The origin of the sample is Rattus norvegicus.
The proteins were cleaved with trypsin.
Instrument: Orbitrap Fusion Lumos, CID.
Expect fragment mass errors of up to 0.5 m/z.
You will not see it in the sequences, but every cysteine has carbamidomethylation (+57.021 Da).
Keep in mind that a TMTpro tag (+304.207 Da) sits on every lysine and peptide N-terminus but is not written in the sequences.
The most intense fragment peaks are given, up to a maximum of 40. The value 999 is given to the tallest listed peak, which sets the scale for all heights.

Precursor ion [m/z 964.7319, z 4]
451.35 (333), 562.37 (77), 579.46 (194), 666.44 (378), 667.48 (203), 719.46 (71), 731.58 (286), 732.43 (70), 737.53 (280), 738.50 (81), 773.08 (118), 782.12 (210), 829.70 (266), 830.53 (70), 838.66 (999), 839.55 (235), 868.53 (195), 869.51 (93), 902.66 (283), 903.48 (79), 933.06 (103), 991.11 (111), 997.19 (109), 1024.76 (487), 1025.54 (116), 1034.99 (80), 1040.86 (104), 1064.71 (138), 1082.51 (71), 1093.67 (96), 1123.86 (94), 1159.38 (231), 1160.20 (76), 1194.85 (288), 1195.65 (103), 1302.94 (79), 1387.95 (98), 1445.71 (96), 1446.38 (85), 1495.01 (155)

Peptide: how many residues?
30 residues.

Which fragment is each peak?
451.35 y1 +K; 579.46 y2 +Q; 666.44 y3 +S; 737.53 y4 +A; 868.53 y5 +M; 731.58 b10(2+); 782.12 b11(2+) +T; 838.66 b12(2+) +I; 902.66 b13(2+) +Q; 1024.76 b15(2+) +ED; 1123.86 b17(2+) +PT; 1159.38 b18(2+) +A; 1194.85 b19(2+) +A; 1302.94 b21(2+) +SE; 1387.95 b23(2+) +GL; 1495.01 b25(2+) +DV; 562.37 y2-17; 719.46 y4-18; 738.50 y4 13C; 869.51 y5 13C

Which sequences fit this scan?
* DRPSESDELQTIQEDPTAASEGLDVMASQK | 99%

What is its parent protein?
Myelin basic protein (Mbp, A0A8L2QCS8), residues 222 to 251.

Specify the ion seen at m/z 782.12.
m/z: 782.12 | Ion: b11(2+) | Description: the first 11 residues (DRPSESDELQT), charge 2+